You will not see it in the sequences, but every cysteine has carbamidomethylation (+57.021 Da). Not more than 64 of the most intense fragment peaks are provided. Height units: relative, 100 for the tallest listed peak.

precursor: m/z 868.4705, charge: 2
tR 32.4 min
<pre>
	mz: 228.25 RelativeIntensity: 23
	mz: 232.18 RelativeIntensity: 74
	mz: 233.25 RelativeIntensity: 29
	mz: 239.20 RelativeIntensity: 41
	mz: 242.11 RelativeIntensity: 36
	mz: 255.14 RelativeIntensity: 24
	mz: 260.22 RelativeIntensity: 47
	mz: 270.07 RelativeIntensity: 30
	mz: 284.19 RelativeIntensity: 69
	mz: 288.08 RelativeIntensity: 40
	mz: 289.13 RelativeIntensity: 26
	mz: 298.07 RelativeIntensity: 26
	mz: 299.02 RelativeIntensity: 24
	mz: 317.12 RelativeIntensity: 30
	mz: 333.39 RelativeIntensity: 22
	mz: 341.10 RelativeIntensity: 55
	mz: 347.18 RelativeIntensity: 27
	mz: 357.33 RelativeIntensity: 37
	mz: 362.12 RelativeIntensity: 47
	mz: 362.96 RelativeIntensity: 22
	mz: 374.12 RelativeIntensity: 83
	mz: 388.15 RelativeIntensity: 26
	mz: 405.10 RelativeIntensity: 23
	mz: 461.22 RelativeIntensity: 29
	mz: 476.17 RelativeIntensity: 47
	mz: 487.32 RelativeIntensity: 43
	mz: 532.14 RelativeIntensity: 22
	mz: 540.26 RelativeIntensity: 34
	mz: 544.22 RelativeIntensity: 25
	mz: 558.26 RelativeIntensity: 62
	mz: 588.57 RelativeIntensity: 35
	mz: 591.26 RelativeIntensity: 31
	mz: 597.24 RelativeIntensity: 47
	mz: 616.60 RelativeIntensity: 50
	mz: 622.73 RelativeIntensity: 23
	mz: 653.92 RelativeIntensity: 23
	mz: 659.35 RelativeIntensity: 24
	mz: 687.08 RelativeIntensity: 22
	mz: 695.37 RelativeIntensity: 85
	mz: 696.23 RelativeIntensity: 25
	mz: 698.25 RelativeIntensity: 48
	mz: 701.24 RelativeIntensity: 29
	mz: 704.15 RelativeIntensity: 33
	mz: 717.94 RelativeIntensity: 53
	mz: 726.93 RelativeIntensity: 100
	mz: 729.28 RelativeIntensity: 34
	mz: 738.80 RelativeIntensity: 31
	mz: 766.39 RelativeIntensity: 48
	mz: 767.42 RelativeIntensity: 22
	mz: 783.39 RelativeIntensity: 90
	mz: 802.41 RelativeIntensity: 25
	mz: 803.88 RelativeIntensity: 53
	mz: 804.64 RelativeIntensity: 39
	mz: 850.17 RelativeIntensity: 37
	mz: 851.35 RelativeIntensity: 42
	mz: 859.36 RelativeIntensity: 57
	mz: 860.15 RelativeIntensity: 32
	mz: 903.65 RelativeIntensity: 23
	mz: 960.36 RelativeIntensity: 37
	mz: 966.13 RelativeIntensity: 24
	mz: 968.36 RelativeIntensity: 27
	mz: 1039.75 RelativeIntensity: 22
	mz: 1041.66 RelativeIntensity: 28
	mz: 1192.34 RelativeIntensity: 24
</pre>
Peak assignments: y14++ (726.93) | y15++ (783.39) | y6+ (695.37) | y3+ (374.12) | b3+ (284.19) | y5+ (558.26) | parent-H2O++ (859.36) | b4+ (341.10) | y13++ (698.25) | y7+ (766.39) | y2+ (260.22) | y4+ (487.32) | y9+ (960.36) | y2-H2O+ (242.11) | y11++ (588.57) | y5-H2O+ (540.26) | b11+ (1041.66) | y6+ 13C (696.23) | y8+ (903.65) | y7+ 13C (767.42)
Match: AVIGYGSQGHAHALNLK
ID confidence: 0.99
Modifications: none | Chemical formula: C77H122N24O22 | Calculated mass: 1734.9166 Da | Precursor error: +5.7 ppm | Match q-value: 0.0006 | Cleavage: one end was not made by the enzyme | Order not fixed by the main ion series: A1-V2, Y5-G6, S7-Q8, L16-K17

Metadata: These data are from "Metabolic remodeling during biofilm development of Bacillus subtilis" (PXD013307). Sampled organism(s): Bacillus subtilis subsp. subtilis NCIB 3610 = ATCC 6051 = DSM 10. Experimental condition: strain: NCIB 3610; material: pellicle biofilm cells; time: 28 h. Protease used: trypsin. Fragment ions were generated by HCD. Fragment tolerance: 0.5 m/z.